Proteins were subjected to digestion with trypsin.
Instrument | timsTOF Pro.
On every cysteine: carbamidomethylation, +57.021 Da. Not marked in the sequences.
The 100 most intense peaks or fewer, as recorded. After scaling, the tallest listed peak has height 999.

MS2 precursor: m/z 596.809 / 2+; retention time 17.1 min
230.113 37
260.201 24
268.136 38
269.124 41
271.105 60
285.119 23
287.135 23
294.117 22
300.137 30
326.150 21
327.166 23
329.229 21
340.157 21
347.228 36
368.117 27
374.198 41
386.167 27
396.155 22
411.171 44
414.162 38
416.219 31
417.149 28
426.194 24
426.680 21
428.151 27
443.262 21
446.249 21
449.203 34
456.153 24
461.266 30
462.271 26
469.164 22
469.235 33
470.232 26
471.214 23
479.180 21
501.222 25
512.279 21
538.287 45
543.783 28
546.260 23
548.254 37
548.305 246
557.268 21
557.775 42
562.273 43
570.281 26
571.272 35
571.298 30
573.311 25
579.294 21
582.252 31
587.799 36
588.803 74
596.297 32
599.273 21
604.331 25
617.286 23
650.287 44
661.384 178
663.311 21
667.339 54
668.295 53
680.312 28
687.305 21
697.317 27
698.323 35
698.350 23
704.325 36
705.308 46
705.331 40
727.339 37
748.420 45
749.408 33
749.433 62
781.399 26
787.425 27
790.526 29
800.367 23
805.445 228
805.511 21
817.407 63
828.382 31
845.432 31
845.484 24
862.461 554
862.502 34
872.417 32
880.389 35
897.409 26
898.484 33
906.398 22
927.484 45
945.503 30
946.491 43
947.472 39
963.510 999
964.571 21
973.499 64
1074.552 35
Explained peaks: 260.201 [y2+] | 347.228 [y3+] | 461.266 [y4+] | 548.305 [y5+] | 661.384 [y6+] | 748.420 [y7+] | 805.445 [y8+] | 862.461 [y9+] | 963.510 [y10+] | 230.113 [b2+] | 443.262 [y4-H2O+] | 787.425 [y8-H2O+] | 845.432 [y9-NH3+] | 945.503 [y10-H2O+] | 946.491 [y10-NH3+] | 1074.552 [y11-NH3+] | 828.382 [b9-H2O+] | 587.799 [precursor-H2O++] | 269.124 [int(QTG-H2O)] | 287.135 [int(QTG)]
Sequence: TQTGGSLSNSLK
Confidence in the match: 99%
Close rivals: none found
Mods: none | Chemical formula: C48H85N15O20 | Theoretical neutral mass: 1191.6095 Da | Order not fixed by the main ion series: T1-Q2, L11-K12